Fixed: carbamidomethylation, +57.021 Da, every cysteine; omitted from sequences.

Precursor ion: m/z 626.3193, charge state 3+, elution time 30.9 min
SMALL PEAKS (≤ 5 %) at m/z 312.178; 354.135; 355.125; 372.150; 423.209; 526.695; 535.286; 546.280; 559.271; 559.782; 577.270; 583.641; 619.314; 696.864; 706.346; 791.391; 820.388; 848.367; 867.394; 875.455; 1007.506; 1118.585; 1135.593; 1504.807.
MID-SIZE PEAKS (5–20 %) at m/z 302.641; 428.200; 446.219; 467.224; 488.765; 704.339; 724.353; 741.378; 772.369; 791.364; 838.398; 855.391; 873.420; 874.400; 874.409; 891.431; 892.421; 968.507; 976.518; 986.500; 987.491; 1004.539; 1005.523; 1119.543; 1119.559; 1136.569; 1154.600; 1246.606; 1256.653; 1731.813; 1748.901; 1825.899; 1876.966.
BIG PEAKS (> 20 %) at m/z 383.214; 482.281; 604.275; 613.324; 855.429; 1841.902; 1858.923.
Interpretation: QGADLHVSTINQMVAHR, 0.99
PTMs: none
Molecular formula: C78H129N27O25S
Explained intensity: 52%
Cleavages seen: 11 of 16
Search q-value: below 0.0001
Taxon: Caulobacter vibrioides
Residues whose order the peaks leave open: G2-D4, H6-S8, H16-R17
Ion assignments:
312.178 → y2
383.214 → y3
482.281 → y4
613.324 → y5
741.378 → y6
855.429 → y7
968.507 → y8
535.286 → y9^2
696.864 → y12^2
1748.901 → y16
372.150 → b4
1136.569 → b11
724.353 → y6-NH3
838.398 → y7-NH3
354.135 → b4-H2O
355.125 → b4-NH3
467.224 → b5-H2O
604.275 → b6-H2O
302.641 → b6-H2O^2
704.339 → b7-NH3
791.364 → b8-NH3
891.431 → b9-H2O
892.421 → b9-NH3
446.219 → b9-H2O^2
1119.543 → b11-NH3
559.782 → b11-H2O^2
1246.606 → b12-H2O

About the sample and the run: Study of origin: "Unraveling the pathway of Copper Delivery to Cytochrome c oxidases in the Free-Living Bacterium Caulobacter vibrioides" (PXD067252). Sample origin: Caulobacter vibrioides NA1000. Recorded for this sample: strain: NA1000; material: whole cells. Enzymatic digestion was performed using trypsin. Mass spectrometer used: timsTOF Pro.